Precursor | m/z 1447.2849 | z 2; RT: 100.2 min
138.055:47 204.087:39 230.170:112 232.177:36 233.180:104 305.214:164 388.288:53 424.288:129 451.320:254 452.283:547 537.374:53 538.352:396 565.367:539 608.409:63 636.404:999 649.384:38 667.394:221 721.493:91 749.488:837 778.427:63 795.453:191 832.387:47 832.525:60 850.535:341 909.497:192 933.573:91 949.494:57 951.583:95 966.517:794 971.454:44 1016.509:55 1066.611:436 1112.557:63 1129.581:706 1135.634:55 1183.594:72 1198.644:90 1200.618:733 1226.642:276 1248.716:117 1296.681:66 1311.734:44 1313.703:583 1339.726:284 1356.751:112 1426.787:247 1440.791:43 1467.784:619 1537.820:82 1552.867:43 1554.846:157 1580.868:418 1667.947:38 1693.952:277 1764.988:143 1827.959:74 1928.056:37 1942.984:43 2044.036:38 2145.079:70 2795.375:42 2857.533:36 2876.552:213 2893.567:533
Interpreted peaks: b3+ = 636.40, b4+ = 749.49, y6+ = 966.52, y8+ = 1200.62, y7+ = 1129.58, b10+ = 1467.78, y9+ = 1313.70, b1+ = 452.28, b2+ = 565.37, parent+ = 2893.57, b7+ = 1066.61, b11+ = 1580.87, y2+ = 538.35, b5+ = 850.54, b9+ = 1339.73, b12+ = 1693.95, b8+ = 1226.64, y1+ = 451.32, y10+ = 1426.79, y3+ = 667.39, y5+ = 909.50, y4+ = 795.45, intact tag = 305.21, y11+ = 1554.85, b13+ = 1764.99, a1+ = 424.29, b6+ = 951.58, b6-H2O+ = 933.57, a4+ = 721.49, a8+ = 1198.64, y11-NH3+ = 1537.82, y13+ = 1827.96, y8-NH3+ = 1183.59, y16+ = 2145.08, y9-NH3+ = 1296.68, y7-NH3+ = 1112.56, y4-NH3+ = 778.43, a3+ = 608.41, b5-H2O+ = 832.53, y6-NH3+ = 949.49, a2+ = 537.37, a9+ = 1311.73, y14+ = 1942.98, a11+ = 1552.87, y15+ = 2044.04, y3-H2O+ = 649.38, b14+ = 1928.06
Rank 1: [+304.2071]-FLAITTDC[+57.0215]LQILAYGNQESK[+304.2071] (confidence 60%) or [+304.2071]-FLAITTDC[+57.0215]LQLLAYGNQESK[+304.2071] (confidence 40%)
Precursor neutral mass: 2892.555 Da

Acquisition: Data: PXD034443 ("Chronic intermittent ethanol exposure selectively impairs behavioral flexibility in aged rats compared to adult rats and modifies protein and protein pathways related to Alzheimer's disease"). Sample source (organism): Rattus norvegicus. The sample: material: hippocampus; time: aged (70 weeks old at start); tmt mix: ethanol gavage and water gavage rats; fraction: 5. enzyme=trypsin. The peptides were measured on Q Exactive HF.